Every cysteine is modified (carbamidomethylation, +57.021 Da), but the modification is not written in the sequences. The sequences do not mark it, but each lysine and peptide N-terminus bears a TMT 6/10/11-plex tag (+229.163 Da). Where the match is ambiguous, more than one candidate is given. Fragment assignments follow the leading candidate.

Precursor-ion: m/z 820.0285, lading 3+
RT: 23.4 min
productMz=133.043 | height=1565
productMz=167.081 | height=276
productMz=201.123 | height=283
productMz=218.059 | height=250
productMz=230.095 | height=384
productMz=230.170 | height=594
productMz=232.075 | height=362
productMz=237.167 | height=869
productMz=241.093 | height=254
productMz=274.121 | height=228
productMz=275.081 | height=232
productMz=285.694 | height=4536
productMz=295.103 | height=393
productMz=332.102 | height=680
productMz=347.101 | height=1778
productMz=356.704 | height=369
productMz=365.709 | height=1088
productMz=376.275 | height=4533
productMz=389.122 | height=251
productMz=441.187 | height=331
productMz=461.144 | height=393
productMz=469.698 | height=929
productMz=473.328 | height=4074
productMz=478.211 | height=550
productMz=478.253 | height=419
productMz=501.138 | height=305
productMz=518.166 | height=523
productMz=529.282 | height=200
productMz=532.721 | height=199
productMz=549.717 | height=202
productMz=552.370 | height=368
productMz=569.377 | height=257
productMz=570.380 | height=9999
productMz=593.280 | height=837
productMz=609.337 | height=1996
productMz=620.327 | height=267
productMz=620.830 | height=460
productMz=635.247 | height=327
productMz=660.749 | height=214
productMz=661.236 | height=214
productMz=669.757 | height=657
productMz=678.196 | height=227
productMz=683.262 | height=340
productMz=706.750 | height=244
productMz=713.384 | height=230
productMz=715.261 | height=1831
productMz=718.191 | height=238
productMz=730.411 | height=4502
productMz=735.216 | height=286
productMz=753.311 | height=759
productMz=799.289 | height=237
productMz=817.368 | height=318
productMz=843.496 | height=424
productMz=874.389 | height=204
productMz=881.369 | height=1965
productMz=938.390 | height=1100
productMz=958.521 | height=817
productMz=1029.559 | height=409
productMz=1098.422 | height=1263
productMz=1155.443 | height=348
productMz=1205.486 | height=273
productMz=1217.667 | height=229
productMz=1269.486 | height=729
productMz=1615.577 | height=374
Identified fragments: 376.275 (y1 +K) | 473.328 (y2 +P) | 237.167 (y2++) | 570.380 (y3 +P) | 285.694 (y3++) | 730.411 (y4 +C) | 365.709 (y4++) | 843.496 (y5 +I) | 958.521 (y6 +D) | 1029.559 (y7 +A) | 478.253 (b2 +TM[+15.9949]) | 593.280 (b3 +D) | 753.311 (b4 +C) | 881.369 (b5 +Q) | 938.390 (b6 +G) | 1098.422 (b7 +C) | 1155.443 (b8 +G) | 1269.486 (b9 +N) | 1615.577 (b12 +CAD) | 552.370 (y3-H2O) | 713.384 (y4-NH3) | 529.282 (b3-CH4SO) | 817.368 (b5-CH4SO) | 874.389 (b6-CH4SO) | 1205.486 (b9-CH4SO) | 218.059 (internal-GC) | 232.075 (internal-CA) | 274.121 (internal-IC) | 275.081 (internal-NC) | 332.102 (internal-CGN) | 347.101 (internal-CAD) | 389.122 (internal-GCGN) | 461.144 (internal-DCQG) | 133.043 (imm. C(cam)) | 230.170 (intact tag)
Sequences that fit: {"TM[+15.9949]DCQGCGNCADICPPK": "very strong, 99%"}
Chemical formula: C91[13C]8H162N26[15N]2O34S5
Calculated monoisotopic mass: 2457.0621 Da
Precursor error: +0.6 ppm
Intensity explained: 78%
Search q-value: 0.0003
Protein match: Pyruvate:ferredoxin oxidoreductase (nifJ, A0ABX6NC80)
Organism: Oceanidesulfovibrio marinus
Neutral mass: 2457.064 Da
Residues the ladder does not order: T1-M2

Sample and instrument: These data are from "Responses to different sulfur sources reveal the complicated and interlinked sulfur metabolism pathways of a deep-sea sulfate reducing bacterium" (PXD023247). Sampled organism(s): Oceanidesulfovibrio marinus. Experimental condition: run type: fraction series; strain: CS1; material: cells. Enzyme: trypsin. Fragmentation was carried out by HCD, with Q Exactive Plus as the instrument.